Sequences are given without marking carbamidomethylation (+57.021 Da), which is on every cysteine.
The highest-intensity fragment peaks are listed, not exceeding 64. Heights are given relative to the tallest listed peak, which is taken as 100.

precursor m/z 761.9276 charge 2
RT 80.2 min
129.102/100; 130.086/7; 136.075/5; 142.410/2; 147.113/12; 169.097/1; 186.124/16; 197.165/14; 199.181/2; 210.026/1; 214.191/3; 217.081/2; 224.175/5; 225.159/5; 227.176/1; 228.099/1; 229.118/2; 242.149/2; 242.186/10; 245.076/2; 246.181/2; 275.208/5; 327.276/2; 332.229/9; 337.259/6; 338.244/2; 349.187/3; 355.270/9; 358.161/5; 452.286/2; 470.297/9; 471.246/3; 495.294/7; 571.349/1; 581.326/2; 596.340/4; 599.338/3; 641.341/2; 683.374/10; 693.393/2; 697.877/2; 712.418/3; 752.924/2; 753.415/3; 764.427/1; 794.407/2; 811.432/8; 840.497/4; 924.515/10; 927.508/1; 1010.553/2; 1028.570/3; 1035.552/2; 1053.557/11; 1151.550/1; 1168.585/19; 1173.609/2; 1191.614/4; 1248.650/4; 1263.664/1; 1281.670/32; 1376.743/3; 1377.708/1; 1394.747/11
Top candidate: KLLDELQSTYGKK (confidence 0.99)
Modified residues: none
Molecular formula: C68H115N17O22
Error: +0.3 ppm
Cleavages seen: 12 of 12
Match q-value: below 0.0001
Protein: DUF4460 domain-containing protein (LtaPh_2619800, A0A640KJ79)
Protein positions: 690-702
Taxon: Leishmania tarentolae
Neutral mass: 1521.841 Da
What each peak is: 129.102 -> y1-H2O, 1281.670 -> y11, 1168.585 -> y10, 186.124 -> internal GK, 147.113 -> y1, 1394.747 -> y12, 1053.557 -> y9, 924.515 -> y8, 683.374 -> y6, 242.186 -> b2, 470.297 -> b4, 332.229 -> y3, 355.270 -> b3, 811.432 -> y7, 495.294 -> y4, 130.086 -> y1-NH3, 337.259 -> b3-H2O, 136.075 -> imm(Y), 224.175 -> b2-H2O, 358.161 -> internal LDE, 225.159 -> b2-NH3, 275.208 -> y2, 1248.650 -> b11, 596.340 -> y5, 1028.570 -> b9, 712.418 -> b6, 599.338 -> b5, 214.191 -> a2, 471.246 -> internal LLDE, 753.415 -> prec-NH3^2, 349.187 -> internal YGK, 1376.743 -> b12, 794.407 -> y7-NH3, 327.276 -> a3, 1173.609 -> b10-H2O, 242.149 -> internal LQ, 641.341 -> y11^2, 199.181 -> internal LL-CO, 581.326 -> b5-H2O, 752.924 -> prec-H2O^2, 229.118 -> internal LD, 338.244 -> b3-NH3, 1035.552 -> y9-H2O, 217.081 -> internal DE-CO, 697.877 -> y12^2, 1010.553 -> b9-H2O, 245.076 -> internal DE, 452.286 -> b4-H2O, 927.508 -> b8, 227.176 -> internal LL, 1263.664 -> y11-H2O, 1151.550 -> y10-NH3, 571.349 -> a5

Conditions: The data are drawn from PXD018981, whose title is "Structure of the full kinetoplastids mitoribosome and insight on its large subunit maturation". The study's record names Leishmania tarentolae and Trypanosoma cruzi cruzi. Cryo-EM study of mitoribosomes purified from the kinetoplastid parasites Leishmania tarentolae and Trypanosoma cruzi. Proteomics of the purified mitoribosome samples identifies their protein composition. The two species are analysed separately, without a treatment comparison. The sample was digested using trypsin. Setup: Q Exactive, HCD.